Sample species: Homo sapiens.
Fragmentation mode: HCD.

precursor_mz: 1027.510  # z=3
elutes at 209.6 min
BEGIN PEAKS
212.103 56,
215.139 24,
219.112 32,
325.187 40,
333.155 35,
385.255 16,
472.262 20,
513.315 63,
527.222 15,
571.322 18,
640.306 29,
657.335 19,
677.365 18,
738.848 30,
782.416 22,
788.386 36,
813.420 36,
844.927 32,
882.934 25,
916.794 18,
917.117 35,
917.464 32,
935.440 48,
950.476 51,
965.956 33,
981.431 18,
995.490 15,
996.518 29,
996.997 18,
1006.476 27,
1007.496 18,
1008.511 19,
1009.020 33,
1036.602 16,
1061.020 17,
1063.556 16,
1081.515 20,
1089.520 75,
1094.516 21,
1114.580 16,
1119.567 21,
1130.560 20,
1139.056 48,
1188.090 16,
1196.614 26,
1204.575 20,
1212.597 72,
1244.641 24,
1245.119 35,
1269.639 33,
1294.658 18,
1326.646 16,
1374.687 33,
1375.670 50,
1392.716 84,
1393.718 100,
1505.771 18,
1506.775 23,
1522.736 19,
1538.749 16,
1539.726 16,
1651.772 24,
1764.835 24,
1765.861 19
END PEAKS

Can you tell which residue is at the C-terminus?
R = arginine.

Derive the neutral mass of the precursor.
First m/z − 1.00728, then × 3: 3079.508 Da.

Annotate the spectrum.
ion	m/z
y3	385.255
y4	513.315
y7	813.420
y8	950.476
y9	1063.556
y13	1522.736
y14	1651.772
y15	1764.835
y15^2	882.934
y18^2	1061.020
y20^2	1139.056
y21^2	1212.597
y24^2	1374.687
y24^3	916.794
b2	219.112
b3	333.155
b6	657.335
b10	1089.520
y12-H2O	1375.670
y20-NH3^2	1130.560
b5-NH3	527.222
b6-NH3	640.306
internal-PNI	325.187
internal-PNIFV	571.322

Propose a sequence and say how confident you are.
FANPNIFVGENILEESENLHNADQPLR
ID confidence: 0.99
Could also be: none close